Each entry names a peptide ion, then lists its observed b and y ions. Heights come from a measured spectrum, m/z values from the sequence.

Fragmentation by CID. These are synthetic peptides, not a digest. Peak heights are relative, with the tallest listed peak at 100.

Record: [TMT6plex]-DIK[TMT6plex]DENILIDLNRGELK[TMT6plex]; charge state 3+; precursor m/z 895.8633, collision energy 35
529.830=100 (y7²⁺)
878.512=100 (y13²⁺)
930.566=63 (b4)
814.469=46 (b10²⁺)
1099.115=46 (b15²⁺)
376.276=39 (y1)
1627.931=39 (b10)
643.871=34 (b7²⁺)
700.414=29 (b8²⁺)
587.329=27 (b6²⁺)
675.424=27 (y4)
489.360=24 (y2)
1058.652=24 (y7)
345.197=22 (b1)
813.991=22 (y12²⁺)
530.308=20 (b5²⁺)
831.525=20 (y5)
871.011=17 (b11²⁺)
1155.657=17 (b16²⁺)
1173.652=17 (b6)
756.956=15 (b9²⁺)
815.539=15 (b3)
1114.654=15 (y15²⁺)
1286.736=15 (b7)
1006.083=12 (b13²⁺)
1171.196=12 (y16²⁺)
1399.820=12 (b8)
458.281=10 (b2)
473.288=10 (y6²⁺)
928.032=10 (b12²⁺)
936.025=10 (y14²⁺)
1059.609=10 (b5)
465.787=7 (b4²⁺)
618.402=7 (y3)
1626.974=7 (y12)
416.266=5 (y5²⁺)
945.568=5 (y6)
1512.904=5 (b9)
1756.017=5 (y13)

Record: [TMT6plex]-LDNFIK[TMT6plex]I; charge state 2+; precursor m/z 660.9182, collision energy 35
458.281=100 (b2)
863.555=82 (y5)
595.371=70 (b6²⁺)
489.360=37 (y2)
978.582=33 (y6)
832.477=23 (b5)
719.393=22 (b4)
602.444=21 (y3)
343.254=16 (b1)
572.324=16 (b3)
749.512=16 (y4)

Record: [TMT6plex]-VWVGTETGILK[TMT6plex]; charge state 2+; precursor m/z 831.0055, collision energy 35
1047.625=100 (y8)
1332.772=69 (y10)
515.318=60 (b2)
614.386=52 (b3)
1146.693=48 (y9)
760.513=41 (y5)
329.239=39 (b1)
489.360=34 (y2)
376.276=32 (y1)
901.498=29 (b6)
1172.651=27 (b9)
659.465=25 (y4)
1285.735=23 (b10)
671.408=16 (b4)
889.556=16 (y6)
990.603=16 (y7)
1002.546=15 (b7)
1059.567=12 (b8)
772.456=10 (b5)
602.444=7 (y3)
666.890=2 (y10²⁺)

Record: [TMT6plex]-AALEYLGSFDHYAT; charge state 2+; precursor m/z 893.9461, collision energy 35
834.417=100 (b13²⁺)
798.898=78 (b12²⁺)
717.367=73 (b11²⁺)
1296.667=17 (b10)
777.434=15 (b5)
614.371=7 (b4)
708.328=5 (y12²⁺)
947.540=4 (b7)
1034.572=4 (b8)
301.207=3 (b1)
491.225=3 (y4)
354.166=2 (y3)
372.244=2 (b2)
485.328=2 (b3)
606.252=2 (y5)
753.320=2 (y6)
840.352=2 (y7)
1010.458=2 (y9)
1173.521=2 (y10)
1181.640=2 (b9)
1302.564=1 (y11)
1433.726=1 (b11)

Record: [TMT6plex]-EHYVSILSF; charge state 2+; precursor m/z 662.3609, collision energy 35
579.821=100 (b8²⁺)
536.305=85 (b7²⁺)
479.763=58 (b6²⁺)
958.520=32 (b6)
423.221=28 (b5²⁺)
758.403=26 (b4)
379.705=20 (b4²⁺)
1071.604=12 (b7)
366.202=10 (y3)
845.435=10 (b5)
253.118=7 (y2)
566.318=7 (y5)
496.272=6 (b2)
479.286=4 (y4)
828.450=3 (y7)

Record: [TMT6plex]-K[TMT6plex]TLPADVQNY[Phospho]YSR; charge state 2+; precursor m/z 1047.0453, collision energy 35
1084.677=100 (b6)
1009.414=98 (y7)
1292.531=51 (y10)
801.560=49 (b3)
587.428=22 (b1)
969.650=20 (b5)
688.476=19 (b2)
1506.662=13 (y12)
1124.441=12 (y8)
916.473=10 (b11²⁺)
1405.615=10 (y11)
1195.478=9 (y9)
782.287=7 (y5)
959.989=7 (b12²⁺)
1183.745=7 (b7)
834.942=5 (b10²⁺)
1311.804=5 (b8)
1425.847=4 (b9)
542.842=3 (b6²⁺)
668.244=3 (y4)
713.427=3 (b9²⁺)
898.613=3 (b4)
910.345=3 (y6)
425.214=2 (y3)
656.405=2 (b8²⁺)
753.835=2 (y12²⁺)
1668.876=2 (b10)
1918.972=2 (b12)
646.769=1 (y10²⁺)
703.311=1 (y11²⁺)

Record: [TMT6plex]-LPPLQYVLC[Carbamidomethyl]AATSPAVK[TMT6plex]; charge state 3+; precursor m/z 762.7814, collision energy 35
643.434=100 (y4)
730.466=26 (y5)
376.276=21 (y1)
831.514=12 (y6)
778.502=11 (b5)
673.389=5 (y11²⁺)
343.254=4 (b1)
475.344=4 (y2)
650.444=4 (b4)
902.551=4 (y7)
1153.718=4 (b8)
546.381=3 (y3)
941.566=3 (b6)
973.588=3 (y8)
1040.634=3 (b7)
754.921=1 (y12²⁺)
972.545=1 (y16²⁺)
1313.749=1 (b9)

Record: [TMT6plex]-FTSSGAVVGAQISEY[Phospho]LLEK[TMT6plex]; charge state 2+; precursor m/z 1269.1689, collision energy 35
1559.792=100 (y11)
879.477=98 (b7)
978.546=98 (b8)
1190.591=80 (y7)
780.409=67 (b6)
1658.860=54 (y12)
1234.663=47 (b11)
1347.747=40 (b12)
1035.567=33 (b9)
1106.604=32 (b10)
1303.675=29 (y8)
709.372=25 (b5)
1502.771=22 (y10)
1757.929=21 (y13)
974.516=17 (y5)
376.276=16 (y1)
1563.822=16 (b14)
505.318=15 (y2)
618.402=13 (y3)
652.350=13 (b4)
731.486=13 (y4)
1434.779=12 (b13)
1828.966=10 (y14)
478.286=9 (b2)
565.318=9 (b3)
1103.559=9 (y6)
1806.851=9 (b15)
1885.987=9 (y15)
377.239=7 (b1)
1081.053=7 (y18²⁺)
1919.935=6 (b16)
1973.019=5 (y16)
914.987=3 (y14²⁺)
943.497=3 (y15²⁺)
987.013=3 (y16²⁺)
1030.529=3 (y17²⁺)
1431.733=3 (y9)
716.370=1 (y9²⁺)
751.889=1 (y10²⁺)

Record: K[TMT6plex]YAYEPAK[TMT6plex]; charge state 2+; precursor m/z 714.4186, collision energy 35
544.366=100 (y3)
884.472=74 (b5)
376.276=32 (y1)
673.408=22 (y4)
836.472=18 (y5)
592.366=17 (b3)
755.429=17 (b4)
907.509=16 (y6)
521.328=14 (b2)
1052.561=13 (b7)
526.784=7 (b7²⁺)
1070.572=6 (y7)
447.313=4 (y2)
378.218=1 (b4²⁺)
981.524=1 (b6)

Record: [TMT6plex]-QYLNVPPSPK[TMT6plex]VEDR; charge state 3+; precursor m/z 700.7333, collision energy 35
627.356=100 (y9²⁺)
972.568=62 (y6)
847.488=53 (b5)
963.540=53 (b13²⁺)
748.419=39 (b4)
906.027=32 (b12²⁺)
1253.705=15 (y9)
871.986=14 (y13²⁺)
521.292=12 (b2)
634.376=11 (b3)
290.146=10 (y2)
578.830=10 (y8²⁺)
1156.652=10 (y8)
358.229=8 (b1)
530.303=8 (y7²⁺)
790.454=8 (y12²⁺)
486.787=7 (y6²⁺)
676.890=7 (y10²⁺)
791.971=6 (b10²⁺)
841.506=3 (b11²⁺)
1059.600=3 (y7)
518.257=1 (y4)
733.912=1 (y11²⁺)
1128.625=1 (b8)

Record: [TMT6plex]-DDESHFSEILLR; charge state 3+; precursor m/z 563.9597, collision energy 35
407.182=100 (b5²⁺)
730.446=100 (y6)
877.514=70 (y7)
551.306=59 (y9²⁺)
589.267=59 (b3)
676.299=59 (b4)
460.224=44 (b2)
480.717=37 (b6²⁺)
645.296=33 (b9²⁺)
507.790=26 (y8²⁺)
514.371=26 (y4)
701.838=26 (b10²⁺)
588.754=22 (b8²⁺)
643.414=22 (y5)
524.233=19 (b7²⁺)
615.828=19 (y10²⁺)
673.341=15 (y11²⁺)
813.358=15 (b5)
345.197=11 (b1)
401.287=11 (y3)
758.380=11 (b11²⁺)
175.119=7 (y1)
288.203=7 (y2)
439.261=7 (y7²⁺)

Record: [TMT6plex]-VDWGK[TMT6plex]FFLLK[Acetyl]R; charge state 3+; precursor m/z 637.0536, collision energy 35
733.448=100 (y9²⁺)
790.961=35 (y10²⁺)
444.266=30 (b2)
726.426=28 (b8²⁺)
782.968=22 (b9²⁺)
669.884=19 (b7²⁺)
868.021=15 (b10²⁺)
596.350=8 (b6²⁺)
522.816=7 (b5²⁺)
329.239=4 (b1)
718.461=4 (y5)
865.529=4 (y6)
571.393=3 (y4)
611.897=3 (y7²⁺)
458.309=2 (y3)
345.224=1 (y2)

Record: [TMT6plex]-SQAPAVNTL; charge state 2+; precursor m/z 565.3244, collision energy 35
783.456=100 (b6)
516.298=61 (b3)
614.351=61 (y6)
347.193=39 (y3)
897.499=39 (b7)
684.388=22 (b5)
233.150=17 (y2)
517.298=17 (y5)
685.388=13 (y7)
445.261=9 (b2)
446.261=9 (y4)

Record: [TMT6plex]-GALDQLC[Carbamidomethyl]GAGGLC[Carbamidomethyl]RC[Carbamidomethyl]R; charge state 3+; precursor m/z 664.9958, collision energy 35
704.324=100 (y12²⁺)
586.340=70 (b4)
714.398=35 (b5)
827.482=16 (b6)
471.313=12 (b3)
909.934=12 (b15²⁺)
358.229=8 (b2)
640.294=8 (y11²⁺)
651.281=8 (y4)
818.379=8 (y14²⁺)
761.837=6 (y13²⁺)
503.737=5 (y9²⁺)
829.919=5 (b14²⁺)
853.898=5 (y15²⁺)
583.752=4 (y10²⁺)
987.513=4 (b7)
287.192=3 (b1)
335.150=3 (y2)
382.686=3 (y5²⁺)
439.708=3 (y7²⁺)
475.226=3 (y8²⁺)
1172.593=3 (b10)
411.197=2 (y6²⁺)
764.365=2 (y5)
878.408=2 (y7)
1044.535=2 (b8)
1115.572=2 (b9)
491.251=1 (y3)
821.387=1 (y6)
1229.615=1 (b11)